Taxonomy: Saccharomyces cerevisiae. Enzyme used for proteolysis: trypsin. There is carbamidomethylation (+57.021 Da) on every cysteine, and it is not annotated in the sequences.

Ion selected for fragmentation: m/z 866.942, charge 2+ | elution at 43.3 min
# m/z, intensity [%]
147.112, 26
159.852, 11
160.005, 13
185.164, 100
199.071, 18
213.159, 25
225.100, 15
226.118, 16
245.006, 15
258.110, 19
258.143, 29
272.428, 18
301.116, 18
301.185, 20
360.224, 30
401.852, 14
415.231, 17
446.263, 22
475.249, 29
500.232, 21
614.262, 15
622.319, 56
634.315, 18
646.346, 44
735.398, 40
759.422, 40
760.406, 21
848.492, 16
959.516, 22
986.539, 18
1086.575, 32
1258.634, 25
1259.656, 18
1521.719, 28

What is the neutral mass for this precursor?
1731.869 Da, the result of (m/z minus 1.00728) times 2.

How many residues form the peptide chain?
A total of 15 residues.

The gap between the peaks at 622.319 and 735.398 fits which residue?
A residue mass of 113.084, that of leucine or isoleucine (L/I), matches the observed gap of 113.079.

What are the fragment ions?
y1 +K: 147.112
y3 +NV: 360.224
y4 +D: 475.249
y5 +F: 622.319
y6 +L: 735.398
y7 +L: 848.492
b2 +LV: 213.159
b11: 1258.634
y8-NH3: 959.516
a2: 185.164
int EQ: 258.110
int GEN: 301.116

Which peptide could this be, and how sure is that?
LVGENDEQLLFDNVK
Conf.: very high

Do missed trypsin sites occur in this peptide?
Missed sites: 0.

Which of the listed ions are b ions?
b2 and b11.

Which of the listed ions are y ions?
y1, y3, y4, y5, y6 and y7.

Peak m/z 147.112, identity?
m/z 147.112, ion y1, the last residue (K), charge 1+.